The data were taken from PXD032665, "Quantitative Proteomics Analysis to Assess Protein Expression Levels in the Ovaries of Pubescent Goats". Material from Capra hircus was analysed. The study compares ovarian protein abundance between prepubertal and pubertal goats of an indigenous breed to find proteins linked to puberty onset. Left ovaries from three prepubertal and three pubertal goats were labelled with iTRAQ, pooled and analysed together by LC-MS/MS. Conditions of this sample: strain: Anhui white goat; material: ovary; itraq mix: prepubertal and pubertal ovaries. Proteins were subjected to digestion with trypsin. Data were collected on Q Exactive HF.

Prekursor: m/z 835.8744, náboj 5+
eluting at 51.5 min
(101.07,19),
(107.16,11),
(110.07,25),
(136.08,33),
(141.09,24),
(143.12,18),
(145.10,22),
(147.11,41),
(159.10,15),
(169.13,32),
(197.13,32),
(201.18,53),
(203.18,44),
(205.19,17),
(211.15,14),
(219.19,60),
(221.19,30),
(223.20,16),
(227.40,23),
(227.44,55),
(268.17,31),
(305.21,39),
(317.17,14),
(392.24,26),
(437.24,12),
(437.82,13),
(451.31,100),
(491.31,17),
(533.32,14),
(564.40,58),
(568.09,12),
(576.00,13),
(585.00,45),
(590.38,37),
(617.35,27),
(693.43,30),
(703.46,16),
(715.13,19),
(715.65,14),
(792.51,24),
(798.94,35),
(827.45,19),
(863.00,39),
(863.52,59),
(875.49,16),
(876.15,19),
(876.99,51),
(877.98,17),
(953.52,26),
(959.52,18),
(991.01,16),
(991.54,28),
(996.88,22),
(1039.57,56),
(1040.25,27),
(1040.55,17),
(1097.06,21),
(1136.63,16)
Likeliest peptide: [iTRAQ8plex]-SVVLMSHLGRPDGVPMPDK[iTRAQ8plex]YSLQPVAVELK[iTRAQ8plex], 99%
PTMs: an iTRAQ 8-plex tag on the N-terminus, an iTRAQ 8-plex tag on K19 and an iTRAQ 8-plex tag on K30
Calculated mass: 4174.3415 Da
Share of listed intensity explained: 44%
Bond coverage: 15 of 29
Organism: Capra hircus
Precursor neutral mass: 4174.336 Da
Residues the ladder does not order: M5-D12, M16-P17, K19-L22, Q23-A26
Peak labels: Imm-Q 101.07, Imm-H 110.07, Imm-Y 136.08, PVA internal 268.17, cleaved tag 305.21, b1 392.24, y1 451.31, b2 491.31, y2 564.40, b14 3+ 585.00, b3 590.38, b15 3+ 617.35, y3 693.43, b4 703.46, y4 792.51, b12 2+ 798.94, b13 2+ 827.45, b14 2+ 876.99, b22 3+ 996.88, b17 2+ 1039.57, b18 2+ 1097.06